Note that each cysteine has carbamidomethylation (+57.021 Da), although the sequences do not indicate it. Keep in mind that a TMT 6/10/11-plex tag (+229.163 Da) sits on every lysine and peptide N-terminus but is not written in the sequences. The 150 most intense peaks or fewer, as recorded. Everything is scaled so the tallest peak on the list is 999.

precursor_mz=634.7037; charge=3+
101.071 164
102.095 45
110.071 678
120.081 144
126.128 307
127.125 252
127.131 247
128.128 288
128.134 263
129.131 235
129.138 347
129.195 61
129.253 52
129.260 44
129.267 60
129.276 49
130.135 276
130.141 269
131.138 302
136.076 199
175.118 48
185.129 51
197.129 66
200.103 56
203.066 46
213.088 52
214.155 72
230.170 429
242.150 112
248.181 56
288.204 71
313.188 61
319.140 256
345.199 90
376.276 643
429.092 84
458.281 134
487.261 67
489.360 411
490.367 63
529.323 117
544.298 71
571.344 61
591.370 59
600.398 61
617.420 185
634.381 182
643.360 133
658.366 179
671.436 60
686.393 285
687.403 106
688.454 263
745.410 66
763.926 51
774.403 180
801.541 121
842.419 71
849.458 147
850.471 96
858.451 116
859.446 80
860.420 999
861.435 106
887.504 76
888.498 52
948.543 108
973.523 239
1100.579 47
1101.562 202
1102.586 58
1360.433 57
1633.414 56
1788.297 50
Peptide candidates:
1. LDAESDLQLAQIK (prob. 0.99)
PTMs: only the fixed ones | Calculated monoisotopic mass: 1901.0875 Da | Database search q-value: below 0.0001 | Observed mass: 1901.089 Da
Peak annotations:
  101.071 immonium Q
  126.128 reporter
  127.125 reporter
  127.131 reporter
  128.128 reporter
  128.134 reporter
  129.131 reporter
  129.138 reporter
  130.135 reporter
  130.141 reporter
  131.138 reporter
  185.129 internal LA
  200.103 internal AQ
  203.066 internal SD
  214.155 internal LQ-CO
  230.170 whole tag
  242.150 internal LQ
  313.188 internal QLA
  376.276 y1
  458.281 b2
  489.360 y2
  490.367 y2 iso1
  529.323 b3
  600.398 y3-NH3
  617.420 y3
  658.366 b4
  671.436 y4-NH3
  688.454 y4
  801.541 y5
  860.420 b6
  1101.562 b8

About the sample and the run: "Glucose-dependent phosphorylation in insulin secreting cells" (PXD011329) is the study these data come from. The sample analysed here came from Rattus norvegicus. Recorded for this sample: strain: INS-1E; material: cell lysate; medium: Krebs-Ringer bicarbonate HEPES buffer; multiplexed conditions: high glucose 16.7 mM and low glucose 2.5 mM at 5, 30 and 60 min. Protease: trypsin. What were the spectra measured on? LTQ Orbitrap Elite.